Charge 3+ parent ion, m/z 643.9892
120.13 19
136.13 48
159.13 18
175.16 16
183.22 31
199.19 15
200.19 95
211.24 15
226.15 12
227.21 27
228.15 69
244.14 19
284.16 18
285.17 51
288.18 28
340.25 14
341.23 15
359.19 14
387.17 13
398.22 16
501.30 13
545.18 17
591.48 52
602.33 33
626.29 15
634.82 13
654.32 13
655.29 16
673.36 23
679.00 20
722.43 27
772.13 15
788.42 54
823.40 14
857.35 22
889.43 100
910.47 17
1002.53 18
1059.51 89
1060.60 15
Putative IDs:
#1 LPNNSSPFYSTMGFLVR (high, 99%)
Mods: none | Formula: C88H132N22O25S | Monoisotopic mass: 1928.9455 Da | Mass error: +0.2 ppm | Share of listed intensity explained: 27% | Bonds covered: 8 of 16 | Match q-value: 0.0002 | Stretches of unproven order: L1-P2, N3-F8, G13-F14, L15-V16
Interpreted peaks: 175.16 is y1, 387.17 is y3, 591.48 is y5, 722.43 is y6, 823.40 is y7, 910.47 is y8, 211.24 is b2, 857.35 is b8, 1002.53 is b9-18, 545.18 is b10-18^2+, 183.22 is a2, 120.13 is immonium F, 136.13 is immonium Y

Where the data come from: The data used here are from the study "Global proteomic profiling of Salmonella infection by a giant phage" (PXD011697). organism=Salmonella phage SPN3US. Experimental condition: material: cells; medium: M9CA medium with glucose. Proteins were cut into peptides with trypsin. These spectra were measured on Orbitrap Fusion Lumos. The fragment scans are low resolution (about ±0.5 m/z).